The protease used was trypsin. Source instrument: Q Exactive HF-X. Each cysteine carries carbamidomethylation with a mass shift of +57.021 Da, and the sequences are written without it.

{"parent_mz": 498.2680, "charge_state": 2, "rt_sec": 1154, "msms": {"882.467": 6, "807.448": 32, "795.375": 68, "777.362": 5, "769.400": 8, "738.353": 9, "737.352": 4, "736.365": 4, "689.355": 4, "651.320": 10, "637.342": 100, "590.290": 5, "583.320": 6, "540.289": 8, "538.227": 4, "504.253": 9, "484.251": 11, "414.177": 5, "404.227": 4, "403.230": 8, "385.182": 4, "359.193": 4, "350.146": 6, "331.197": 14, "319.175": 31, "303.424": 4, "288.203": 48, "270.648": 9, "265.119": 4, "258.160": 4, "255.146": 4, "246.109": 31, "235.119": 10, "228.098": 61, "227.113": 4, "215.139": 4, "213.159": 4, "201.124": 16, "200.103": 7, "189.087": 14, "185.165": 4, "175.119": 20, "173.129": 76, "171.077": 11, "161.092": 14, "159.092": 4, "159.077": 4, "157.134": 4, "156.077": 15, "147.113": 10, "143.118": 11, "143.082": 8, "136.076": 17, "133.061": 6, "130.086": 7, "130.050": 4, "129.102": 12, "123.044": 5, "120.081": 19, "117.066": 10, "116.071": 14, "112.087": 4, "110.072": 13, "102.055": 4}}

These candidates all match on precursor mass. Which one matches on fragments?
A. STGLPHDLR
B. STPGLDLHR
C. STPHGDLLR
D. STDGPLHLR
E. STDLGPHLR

The answer is STGLPHDLR, option A.

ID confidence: confident, 99%
Annotated peaks:
175.119: y1
288.203: y2
403.230: y3
540.289: y4
270.648: y4++
637.342: y5
319.175: y5++
807.448: y7
404.227: y7++
189.087: b2
246.109: b3
359.193: b4
171.077: b2-H2O
228.098: b3-H2O
161.092: a2
331.197: a4
159.077: internal-TG
235.119: internal-PH
350.146: internal-PHD
110.072: H immonium
112.087: R-NH3 immonium